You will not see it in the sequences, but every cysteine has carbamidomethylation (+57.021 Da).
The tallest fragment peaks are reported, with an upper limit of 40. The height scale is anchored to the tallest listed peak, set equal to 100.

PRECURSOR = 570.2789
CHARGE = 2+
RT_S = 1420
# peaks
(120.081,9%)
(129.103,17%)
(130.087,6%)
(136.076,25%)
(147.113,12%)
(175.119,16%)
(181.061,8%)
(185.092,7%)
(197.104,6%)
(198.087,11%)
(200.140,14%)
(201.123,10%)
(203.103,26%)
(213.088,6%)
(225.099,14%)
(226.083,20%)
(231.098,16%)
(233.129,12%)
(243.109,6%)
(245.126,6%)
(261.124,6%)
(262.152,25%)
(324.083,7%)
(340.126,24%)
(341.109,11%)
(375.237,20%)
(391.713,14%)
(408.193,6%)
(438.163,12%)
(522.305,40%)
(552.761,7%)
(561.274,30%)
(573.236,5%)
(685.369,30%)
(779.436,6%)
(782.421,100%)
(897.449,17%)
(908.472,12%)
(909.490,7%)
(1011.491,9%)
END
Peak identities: imm(F) (120.081), imm(Y) (136.076), y1 (175.119), internal-DP-CO (185.092), internal-IS (201.123), internal-DP (213.088), b2-H2O (225.099), b2-NH3 (226.083), internal-PY-CO (233.129), b2 (243.109), y2-NH3 (245.126), internal-PY (261.124), y2 (262.152), b3-H2O (340.126), b3-NH3 (341.109), y3 (375.237), y6^2 (391.713), internal-PYF (408.193), b4-NH3 (438.163), y4 (522.305), prec-H2O^2 (561.274), y5 (685.369), y6 (782.421), y7 (897.449), y8 (1011.491)
Candidates, best first:
#1 QNDPYFISR (prob. 0.99)
Theoretical neutral mass: 1138.5407 Da
Intensity explained: 75%
Bonds covered: 8 of 8
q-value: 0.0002
Order not fixed by the main ion series: none

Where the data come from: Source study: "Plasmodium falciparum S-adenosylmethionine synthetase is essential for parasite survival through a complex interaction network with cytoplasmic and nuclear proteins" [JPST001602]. Sample details: organism: Plasmodium falciparum; strain: NF54; extract: streptavidin pull-down of biotinylated proteins; method: nanoLC-MS/MS Orbitrap Exploris 480 DDA positive mode. The digest was prepared with trypsin. Fragmentation type: HCD.